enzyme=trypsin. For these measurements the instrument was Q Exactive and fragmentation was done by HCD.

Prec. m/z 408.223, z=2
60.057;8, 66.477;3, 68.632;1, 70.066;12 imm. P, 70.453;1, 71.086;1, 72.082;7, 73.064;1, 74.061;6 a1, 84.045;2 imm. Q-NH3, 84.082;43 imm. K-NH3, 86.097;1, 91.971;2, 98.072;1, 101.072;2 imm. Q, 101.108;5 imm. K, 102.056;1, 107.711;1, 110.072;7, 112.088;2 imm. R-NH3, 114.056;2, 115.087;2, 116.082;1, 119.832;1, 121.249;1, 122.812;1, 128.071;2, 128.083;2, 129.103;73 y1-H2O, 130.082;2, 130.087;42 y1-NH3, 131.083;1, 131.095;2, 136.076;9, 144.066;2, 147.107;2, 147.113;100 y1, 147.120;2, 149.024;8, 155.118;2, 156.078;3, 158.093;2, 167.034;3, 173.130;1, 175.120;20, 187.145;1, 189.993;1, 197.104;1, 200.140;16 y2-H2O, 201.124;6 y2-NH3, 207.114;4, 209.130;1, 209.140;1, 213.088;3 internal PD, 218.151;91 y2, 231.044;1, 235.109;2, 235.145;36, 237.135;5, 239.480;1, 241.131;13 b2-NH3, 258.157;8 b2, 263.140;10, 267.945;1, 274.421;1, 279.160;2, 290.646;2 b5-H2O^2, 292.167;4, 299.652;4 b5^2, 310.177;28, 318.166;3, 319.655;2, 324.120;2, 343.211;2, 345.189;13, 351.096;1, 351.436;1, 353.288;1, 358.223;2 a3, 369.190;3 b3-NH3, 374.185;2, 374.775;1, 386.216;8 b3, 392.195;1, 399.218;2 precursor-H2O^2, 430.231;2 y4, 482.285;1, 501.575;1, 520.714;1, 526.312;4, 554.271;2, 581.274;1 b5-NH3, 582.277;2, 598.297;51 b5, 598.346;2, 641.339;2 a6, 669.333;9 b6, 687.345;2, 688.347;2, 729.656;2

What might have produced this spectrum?
1) TRQPDAK, 90%

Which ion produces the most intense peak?
The peak at m/z 147.113 belongs to y1, i.e. the last residue (K), charge 1+.